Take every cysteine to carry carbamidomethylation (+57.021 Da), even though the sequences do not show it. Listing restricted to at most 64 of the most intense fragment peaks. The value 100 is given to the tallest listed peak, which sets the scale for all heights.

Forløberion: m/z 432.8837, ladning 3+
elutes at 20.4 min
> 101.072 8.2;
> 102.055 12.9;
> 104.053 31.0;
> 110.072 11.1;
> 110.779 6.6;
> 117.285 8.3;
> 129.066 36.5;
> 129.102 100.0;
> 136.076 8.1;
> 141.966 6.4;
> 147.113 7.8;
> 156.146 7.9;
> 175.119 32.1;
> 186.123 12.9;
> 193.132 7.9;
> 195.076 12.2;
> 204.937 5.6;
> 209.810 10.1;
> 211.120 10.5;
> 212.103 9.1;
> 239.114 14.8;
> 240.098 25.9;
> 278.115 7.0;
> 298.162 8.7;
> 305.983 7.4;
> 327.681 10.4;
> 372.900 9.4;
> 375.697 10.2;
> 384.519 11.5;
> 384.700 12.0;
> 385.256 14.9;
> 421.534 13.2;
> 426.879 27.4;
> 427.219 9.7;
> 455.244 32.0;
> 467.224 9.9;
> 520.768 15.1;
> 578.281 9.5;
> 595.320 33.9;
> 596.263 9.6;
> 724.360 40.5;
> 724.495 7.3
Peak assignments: y1 (147.113); y4 (595.320); y4++ (298.162); y5 (724.360); y7++ (455.244); y8++ (520.768); y1-H2O (129.102); b2-H2O (239.114); b2-NH3 (240.098); a1 (101.072); parent-H2O+++ (426.879); Imm-E (102.055); Imm-M (104.053); Imm-Y (136.076)
Candidate: QQMGKEYREK [firm]
Formula: C54H89N17O18S | Calculated mass: 1295.6292 Da | Precursor mass error: +0.0 ppm | Intensity explained: 53% | Bonds covered: 5 of 9 | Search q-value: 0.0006 | Organism: Homo sapiens | Order not fixed by the main ion series: G4-K5, Y7-E9

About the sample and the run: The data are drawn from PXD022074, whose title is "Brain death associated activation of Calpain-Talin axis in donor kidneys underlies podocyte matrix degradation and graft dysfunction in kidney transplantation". The sample is from Homo sapiens. Digested with trypsin. Spectrometer: Q Exactive HF.